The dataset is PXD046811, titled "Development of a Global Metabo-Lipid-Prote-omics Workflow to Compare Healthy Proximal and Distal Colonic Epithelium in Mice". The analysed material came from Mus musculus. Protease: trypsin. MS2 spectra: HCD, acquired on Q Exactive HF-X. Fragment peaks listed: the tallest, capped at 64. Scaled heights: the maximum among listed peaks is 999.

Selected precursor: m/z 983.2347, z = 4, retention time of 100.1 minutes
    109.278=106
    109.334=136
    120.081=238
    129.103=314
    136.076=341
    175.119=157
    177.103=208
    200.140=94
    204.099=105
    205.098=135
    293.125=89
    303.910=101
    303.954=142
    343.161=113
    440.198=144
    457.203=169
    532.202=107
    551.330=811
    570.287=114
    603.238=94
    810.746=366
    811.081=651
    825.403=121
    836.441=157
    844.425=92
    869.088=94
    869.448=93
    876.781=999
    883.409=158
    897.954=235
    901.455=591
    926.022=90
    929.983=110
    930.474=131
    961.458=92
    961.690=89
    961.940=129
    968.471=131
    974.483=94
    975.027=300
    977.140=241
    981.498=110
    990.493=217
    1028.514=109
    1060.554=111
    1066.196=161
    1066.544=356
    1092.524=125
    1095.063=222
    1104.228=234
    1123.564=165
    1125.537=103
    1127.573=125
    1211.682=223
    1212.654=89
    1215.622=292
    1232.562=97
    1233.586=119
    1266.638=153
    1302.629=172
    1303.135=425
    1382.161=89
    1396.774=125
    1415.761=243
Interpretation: GFDTEALNIYQFTPPHYYTPPYLTAKPEVTYHR
Assignment confidence: 0.90
Chemical formula: C186H261N43O52 | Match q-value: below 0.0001 | Taxon: Mus musculus | Residues whose order the peaks leave open: G1-F2, D3-E5, A6-L7, N8-I9, Y10-F12, P14-T19, P20-K26, P27-H32
Peak labels: 175.119 [y1 +R], 901.455 [y7], 836.441 [y14^2], 1215.622 [y20^2], 810.746 [y20^3], 844.425 [y21^3 +T], 990.493 [y24^3 +YQF], 1066.196 [y26^3 +NI], 1127.573 [y28^3 +AL], 205.098 [b2 +GF], 961.458 [b9], 532.202 [b5-H2O], 603.238 [b6-H2O], 177.103 [a2], 120.081 [F immonium], 136.076 [Y immonium], 811.081 [y20^3 13C]